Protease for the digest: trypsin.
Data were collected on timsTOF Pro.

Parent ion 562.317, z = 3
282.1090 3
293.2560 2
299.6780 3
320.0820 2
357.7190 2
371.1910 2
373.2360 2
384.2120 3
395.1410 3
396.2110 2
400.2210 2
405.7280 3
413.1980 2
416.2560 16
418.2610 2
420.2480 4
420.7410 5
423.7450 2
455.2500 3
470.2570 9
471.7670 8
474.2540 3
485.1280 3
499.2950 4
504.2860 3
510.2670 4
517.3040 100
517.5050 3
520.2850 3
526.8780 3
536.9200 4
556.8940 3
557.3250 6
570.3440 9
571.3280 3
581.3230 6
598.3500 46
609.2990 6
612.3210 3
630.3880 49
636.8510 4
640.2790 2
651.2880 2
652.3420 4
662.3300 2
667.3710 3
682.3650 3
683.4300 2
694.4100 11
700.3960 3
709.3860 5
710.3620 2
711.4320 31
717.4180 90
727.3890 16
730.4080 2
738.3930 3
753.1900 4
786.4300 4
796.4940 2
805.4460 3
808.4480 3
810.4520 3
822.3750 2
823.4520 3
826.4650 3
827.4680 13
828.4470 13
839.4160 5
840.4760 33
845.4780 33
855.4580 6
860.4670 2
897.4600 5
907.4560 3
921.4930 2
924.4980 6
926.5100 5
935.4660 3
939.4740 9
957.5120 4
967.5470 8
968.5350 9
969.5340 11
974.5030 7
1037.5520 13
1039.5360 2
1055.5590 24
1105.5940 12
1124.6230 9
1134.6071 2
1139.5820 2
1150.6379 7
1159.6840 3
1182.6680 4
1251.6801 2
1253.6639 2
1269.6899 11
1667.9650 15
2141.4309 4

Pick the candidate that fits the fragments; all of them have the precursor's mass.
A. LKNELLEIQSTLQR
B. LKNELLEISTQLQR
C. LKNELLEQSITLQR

Choice C, LKNELLEQSITLQR.

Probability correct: 99%
Fragment assignments:
b5 2+	299.68
int LEQ	371.19
y3	416.26
b7 2+	420.74
int NELL	470.26
y4-H2O	499.30
y4	517.30
b5-NH3	581.32
b5	598.35
y5	630.39
b6-NH3	694.41
y6-NH3	700.40
b6	711.43
y6	717.42
y13 2+	786.43
b7-NH3	823.45
y7-H2O	827.47
y7-NH3	828.45
b7	840.48
y7	845.48
b8	968.54
b9-H2O	1037.55
b9	1055.56
b10-H2O	1150.64
y10-H2O	1182.67
b11-H2O	1251.68
b11	1269.69